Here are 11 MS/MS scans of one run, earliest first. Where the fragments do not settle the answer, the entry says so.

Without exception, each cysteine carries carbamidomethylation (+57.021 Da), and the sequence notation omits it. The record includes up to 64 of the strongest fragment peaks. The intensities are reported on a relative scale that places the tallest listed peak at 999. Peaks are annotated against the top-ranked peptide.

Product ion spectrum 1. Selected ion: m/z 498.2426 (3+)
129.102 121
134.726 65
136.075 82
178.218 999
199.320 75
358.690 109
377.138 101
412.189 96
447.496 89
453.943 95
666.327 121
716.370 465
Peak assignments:
imm Y 136.08
y5++ 358.69
y5 716.37
Interpretation: KADGYNQPDSK(gg)R (prob. 0.60)

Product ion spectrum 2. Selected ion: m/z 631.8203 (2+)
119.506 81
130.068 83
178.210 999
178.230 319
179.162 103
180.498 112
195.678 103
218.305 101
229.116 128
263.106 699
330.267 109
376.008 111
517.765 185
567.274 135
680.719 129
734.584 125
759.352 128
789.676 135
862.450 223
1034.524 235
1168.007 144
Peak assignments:
b2 229.12
y9++ 517.77
y7 862.45
y9 1034.52
Interpretation: VETAADGK(gg)TTR (prob. 0.60)

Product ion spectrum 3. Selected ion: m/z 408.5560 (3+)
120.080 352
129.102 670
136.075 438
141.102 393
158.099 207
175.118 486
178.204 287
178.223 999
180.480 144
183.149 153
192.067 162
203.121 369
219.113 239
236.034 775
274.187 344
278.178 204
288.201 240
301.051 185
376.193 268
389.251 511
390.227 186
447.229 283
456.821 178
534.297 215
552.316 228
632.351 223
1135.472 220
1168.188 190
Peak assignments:
imm Y 136.08
y1 175.12
y2 288.20
y3 389.25
y4-H2O 534.30
y4 552.32
Interpretation: KWDK(gg)YTIR (prob. 0.95) / K(gg)WDKYTIR (prob. 0.05)
The peaks do not settle the modification site.

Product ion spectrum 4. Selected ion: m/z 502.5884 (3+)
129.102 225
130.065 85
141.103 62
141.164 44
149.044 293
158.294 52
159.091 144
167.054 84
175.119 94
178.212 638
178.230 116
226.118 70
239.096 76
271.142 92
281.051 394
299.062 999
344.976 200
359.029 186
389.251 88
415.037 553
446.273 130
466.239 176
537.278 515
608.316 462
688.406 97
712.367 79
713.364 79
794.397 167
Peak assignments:
imm W 159.09
y1 175.12
b2-H2O 226.12
internal AAQ 271.14
y3 466.24
y4 537.28
y5 608.32
b5 712.37
y6 794.40
Interpretation: KDPK(gg)EWAAQYR (prob. 0.90) / K(gg)DPKEWAAQYR (prob. 0.05)
The peaks do not settle the modification site.

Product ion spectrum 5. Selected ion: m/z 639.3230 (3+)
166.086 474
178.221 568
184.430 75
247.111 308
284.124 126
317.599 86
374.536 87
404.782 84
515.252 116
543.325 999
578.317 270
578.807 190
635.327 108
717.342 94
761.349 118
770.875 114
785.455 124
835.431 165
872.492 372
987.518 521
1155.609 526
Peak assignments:
b2 247.11
internal PAD 284.12
y5 543.33
y11++ 635.33
b7 761.35
y6 785.46
y15++ 835.43
y7 872.49
y8 987.52
y10 1155.61
Interpretation: VM(ox)LGETNPADSK(gg)PGTIR (prob. 0.90)

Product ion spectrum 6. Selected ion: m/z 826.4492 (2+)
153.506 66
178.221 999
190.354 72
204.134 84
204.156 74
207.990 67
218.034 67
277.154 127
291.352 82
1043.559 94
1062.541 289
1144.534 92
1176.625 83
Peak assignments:
y2 204.13
b2 277.15
y9 1062.54
Interpretation: LYSILGTTLK(gg)DEGK (prob. 0.60)

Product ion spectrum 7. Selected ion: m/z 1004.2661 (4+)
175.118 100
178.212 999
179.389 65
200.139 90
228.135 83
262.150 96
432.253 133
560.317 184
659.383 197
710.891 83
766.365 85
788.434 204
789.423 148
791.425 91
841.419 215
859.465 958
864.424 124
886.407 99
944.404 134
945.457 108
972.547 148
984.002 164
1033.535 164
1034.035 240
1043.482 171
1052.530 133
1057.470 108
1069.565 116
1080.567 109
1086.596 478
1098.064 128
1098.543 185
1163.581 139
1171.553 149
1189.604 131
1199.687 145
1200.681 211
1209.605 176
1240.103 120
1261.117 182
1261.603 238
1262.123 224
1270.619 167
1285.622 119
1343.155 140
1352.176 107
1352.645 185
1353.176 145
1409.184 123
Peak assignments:
y1 175.12
internal QV-CO 200.14
internal QV 228.14
y2 262.15
y4 432.25
y5 560.32
y6 659.38
y7 788.43
y8 859.47
y9 972.55
b17++ 984.00
b18++ 1033.54
b18++ 13C 1034.04
b27+++ 1052.53
y10-NH3 1069.57
b10 1080.57
y10 1086.60
b19++ 1098.06
y11 1199.69
y11 13C 1200.68
b11 1209.61
b22-H2O++ 1261.12
b22-NH3++ 1261.60
b23-NH3++ 1343.16
Interpretation: KFFTGSLAEVEK(gg)SNSQVVEEQSYLLNIAEVQAVSR (prob. 0.90)

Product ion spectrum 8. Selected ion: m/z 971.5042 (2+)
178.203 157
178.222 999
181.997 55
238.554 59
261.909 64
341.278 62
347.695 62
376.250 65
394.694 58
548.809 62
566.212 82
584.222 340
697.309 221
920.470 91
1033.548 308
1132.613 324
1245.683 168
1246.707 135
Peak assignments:
b5-H2O 566.21
b5 584.22
b6 697.31
y7 920.47
y8 1033.55
y9 1132.61
y10 1245.68
Interpretation: (pyro)-QLDEDLLVLDELK(gg)SSK (prob. 0.85)

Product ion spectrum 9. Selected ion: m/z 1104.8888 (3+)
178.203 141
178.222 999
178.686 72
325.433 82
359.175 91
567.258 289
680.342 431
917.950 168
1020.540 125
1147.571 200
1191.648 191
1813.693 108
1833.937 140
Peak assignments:
internal FPN 359.18
b5 567.26
b6 680.34
y9 1191.65
y15 1833.94
Interpretation: (pyro)-QPFPNIVQLGLCEPETSEVYQQAK(gg)LQAK (prob. 0.55)

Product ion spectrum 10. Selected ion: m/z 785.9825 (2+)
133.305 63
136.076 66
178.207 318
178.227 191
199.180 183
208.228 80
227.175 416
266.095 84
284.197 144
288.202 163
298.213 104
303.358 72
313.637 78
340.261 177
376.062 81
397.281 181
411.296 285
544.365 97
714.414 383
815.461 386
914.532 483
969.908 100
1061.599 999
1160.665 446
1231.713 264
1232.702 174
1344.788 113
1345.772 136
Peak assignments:
a2 199.18
b2 227.18
internal LAV 284.20
y2 288.20
internal LLA 298.21
b3 340.26
internal LLAV 397.28
b4 411.30
y6 714.41
y7 815.46
y8 914.53
y9 1061.60
y10 1160.67
y11 1231.71
y12 1344.79
Interpretation: LLLAVFVTPLTDLR (prob. 0.99)

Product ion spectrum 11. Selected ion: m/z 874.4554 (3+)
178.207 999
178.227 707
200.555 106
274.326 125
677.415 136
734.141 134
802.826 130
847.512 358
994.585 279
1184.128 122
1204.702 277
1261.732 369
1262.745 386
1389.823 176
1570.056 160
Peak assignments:
y4 677.42
y6 847.51
y7 994.59
y9 1204.70
y10 1261.73
y10 13C 1262.75
y11 1389.82
Interpretation: GWGELEFGAGDLQGPLFGLK(gg)LFR (prob. 0.90)

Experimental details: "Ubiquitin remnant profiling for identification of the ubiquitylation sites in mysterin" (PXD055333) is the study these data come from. The biological source of the sample is Homo sapiens. Recorded for this sample: strain: HEK293T; material: cells; genotype: mysterin RING finger mutant (H4014N) overexpression; extract: K-ε-GG ubiquitin remnant peptide enrichment. Proteolysis: trypsin. Data were collected with HCD fragmentation on Orbitrap Fusion Lumos.